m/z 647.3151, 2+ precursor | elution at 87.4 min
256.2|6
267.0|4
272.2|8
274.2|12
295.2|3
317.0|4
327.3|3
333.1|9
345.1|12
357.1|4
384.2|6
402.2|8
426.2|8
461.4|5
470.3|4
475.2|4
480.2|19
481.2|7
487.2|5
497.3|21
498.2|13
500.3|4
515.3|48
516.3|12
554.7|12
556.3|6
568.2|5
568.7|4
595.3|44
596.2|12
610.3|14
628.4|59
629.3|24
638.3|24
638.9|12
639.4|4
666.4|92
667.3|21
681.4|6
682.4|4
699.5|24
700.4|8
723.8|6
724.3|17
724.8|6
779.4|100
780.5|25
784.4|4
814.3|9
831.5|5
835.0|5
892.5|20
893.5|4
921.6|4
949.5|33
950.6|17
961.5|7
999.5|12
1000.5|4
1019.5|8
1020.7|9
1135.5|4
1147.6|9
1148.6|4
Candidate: ASDAGLLADFGEK
Match confidence: 99%
PTMs: none; Molecular formula: C56H88N14O21; Theoretical neutral mass: 1292.6248 Da; Precursor error: -7.1 ppm; Cleavages seen: 10 of 12; Taxon: Prymnesium parvum; Precursor neutral mass: 1292.616 Da
What each peak is:
b_3-H2O	256.2
b_3	274.2
b_4-H2O	327.3
y_3	333.1
b_4	345.1
b_5-H2O	384.2
b_5	402.2
y_4	480.2
y_4 M+1	481.2
b_6-H2O	497.3
b_6	515.3
b_6 M+1	516.3
y_5	595.3
y_5 M+1	596.2
b_7-H2O	610.3
b_7	628.4
b_7 M+1	629.3
precursor-H2O^2	638.3
y_6	666.4
y_6 M+1	667.3
b_8-H2O	681.4
b_8	699.5
b_8 M+1	700.4
y_7	779.4
y_7 M+1	780.5
b_9	814.3
y_8	892.5
y_8 M+1	893.5
y_9	949.5
y_9 M+1	950.6
b_10	961.5
y_10	1020.7
y_11	1135.5
b_12	1147.6
b_12 M+1	1148.6

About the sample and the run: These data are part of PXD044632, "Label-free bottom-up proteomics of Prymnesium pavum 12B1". Sample source (organism): Prymnesium parvum. Sample conditions: strain: 12B1; material: lyophilized cell pellet; extract: tryptic peptides (urea/SDS lysate). The peptides come from proteins digested with trypsin. Tandem mass spectra were obtained on Orbitrap Fusion by means of CID fragmentation. Fragments were measured at unit resolution, so match them within 0.5 m/z.